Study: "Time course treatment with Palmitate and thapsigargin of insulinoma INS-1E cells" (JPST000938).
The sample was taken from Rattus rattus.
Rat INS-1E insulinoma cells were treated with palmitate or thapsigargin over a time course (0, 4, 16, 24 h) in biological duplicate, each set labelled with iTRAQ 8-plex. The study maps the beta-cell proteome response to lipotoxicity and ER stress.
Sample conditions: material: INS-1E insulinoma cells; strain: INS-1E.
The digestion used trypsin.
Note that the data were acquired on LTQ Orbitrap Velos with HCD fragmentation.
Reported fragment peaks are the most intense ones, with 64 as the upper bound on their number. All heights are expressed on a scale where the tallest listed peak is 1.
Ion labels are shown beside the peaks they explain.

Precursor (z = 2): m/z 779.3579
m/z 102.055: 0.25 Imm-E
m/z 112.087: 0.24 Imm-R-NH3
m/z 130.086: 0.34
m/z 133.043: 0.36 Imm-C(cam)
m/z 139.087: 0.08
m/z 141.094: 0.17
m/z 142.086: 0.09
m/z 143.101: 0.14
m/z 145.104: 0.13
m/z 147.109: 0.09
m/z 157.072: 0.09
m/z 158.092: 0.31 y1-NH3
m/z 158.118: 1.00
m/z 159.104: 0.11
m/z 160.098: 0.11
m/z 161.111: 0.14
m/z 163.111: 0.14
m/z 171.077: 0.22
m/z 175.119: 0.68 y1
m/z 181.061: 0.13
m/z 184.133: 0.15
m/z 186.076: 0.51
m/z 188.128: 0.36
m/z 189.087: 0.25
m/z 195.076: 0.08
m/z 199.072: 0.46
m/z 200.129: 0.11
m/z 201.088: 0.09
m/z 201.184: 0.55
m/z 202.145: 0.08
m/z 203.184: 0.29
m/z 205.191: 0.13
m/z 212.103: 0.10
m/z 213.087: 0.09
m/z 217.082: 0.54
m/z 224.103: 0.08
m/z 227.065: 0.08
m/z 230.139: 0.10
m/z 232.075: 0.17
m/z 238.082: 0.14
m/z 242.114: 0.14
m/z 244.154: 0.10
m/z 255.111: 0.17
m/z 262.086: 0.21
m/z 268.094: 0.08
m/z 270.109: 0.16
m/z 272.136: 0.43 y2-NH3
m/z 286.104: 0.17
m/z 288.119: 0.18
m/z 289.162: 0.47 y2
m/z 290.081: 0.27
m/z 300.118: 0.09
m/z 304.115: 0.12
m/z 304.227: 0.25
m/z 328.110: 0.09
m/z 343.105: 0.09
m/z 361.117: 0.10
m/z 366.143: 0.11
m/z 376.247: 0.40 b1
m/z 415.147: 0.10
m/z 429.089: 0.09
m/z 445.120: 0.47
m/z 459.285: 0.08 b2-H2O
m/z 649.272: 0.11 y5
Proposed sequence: (+304.21)-ATSESEAC(+57.02)ENR
Posterior probability: 0.90
PTMs: an iTRAQ 8-plex tag on the N-terminus and carbamidomethylation on C8
Molecular formula: C53[13C]7H100N19[15N]O26S
Calculated monoisotopic mass: 1556.7044 Da
Precursor mass error: -2.0 ppm
Explained intensity: 24%
Backbone bonds with an ion: 4 of 10
Neutral mass: 1556.701 Da